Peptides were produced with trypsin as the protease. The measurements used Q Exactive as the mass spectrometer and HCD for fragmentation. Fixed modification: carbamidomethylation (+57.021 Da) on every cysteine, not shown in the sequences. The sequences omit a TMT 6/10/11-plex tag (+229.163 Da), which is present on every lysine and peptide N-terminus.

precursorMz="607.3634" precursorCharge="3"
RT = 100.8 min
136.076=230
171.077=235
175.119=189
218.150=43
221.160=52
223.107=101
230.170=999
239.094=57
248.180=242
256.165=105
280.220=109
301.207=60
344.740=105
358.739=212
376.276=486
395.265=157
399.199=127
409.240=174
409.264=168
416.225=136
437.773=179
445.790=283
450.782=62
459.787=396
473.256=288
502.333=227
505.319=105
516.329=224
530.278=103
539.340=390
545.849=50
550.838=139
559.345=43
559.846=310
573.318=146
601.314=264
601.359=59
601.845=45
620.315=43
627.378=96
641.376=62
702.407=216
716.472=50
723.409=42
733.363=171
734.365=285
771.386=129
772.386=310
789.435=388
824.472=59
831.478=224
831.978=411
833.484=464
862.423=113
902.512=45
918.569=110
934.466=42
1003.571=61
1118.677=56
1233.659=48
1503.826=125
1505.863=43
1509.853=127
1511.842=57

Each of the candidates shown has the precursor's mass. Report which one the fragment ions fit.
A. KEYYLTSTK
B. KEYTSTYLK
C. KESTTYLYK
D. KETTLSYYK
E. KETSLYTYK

Final answer: D, KETTLSYYK. How many b and y ions does each candidate match? 4 for A, 4 for B, 6 for C, 16 for D and 8 for E.

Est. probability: 99%
Assignments:
| m/z | ion |
|---|---|
| 376.28 | y1+ |
| 539.34 | y2+ |
| 702.41 | y3+ |
| 789.44 | y4+ |
| 902.51 | y5+ |
| 1003.57 | y6+ |
| 1233.66 | y8+ |
| 716.47 | b2+ |
| 358.74 | b2++ |
| 409.26 | b3++ |
| 918.57 | b4+ |
| 459.79 | b4++ |
| 516.33 | b5++ |
| 1118.68 | b6+ |
| 559.85 | b6++ |
| 641.38 | b7++ |
| 450.78 | b4-H2O++ |
| 550.84 | b6-H2O++ |
| 601.36 | parent-H2O+++ |
| 136.08 | Y immonium |
| 230.17 | intact tag |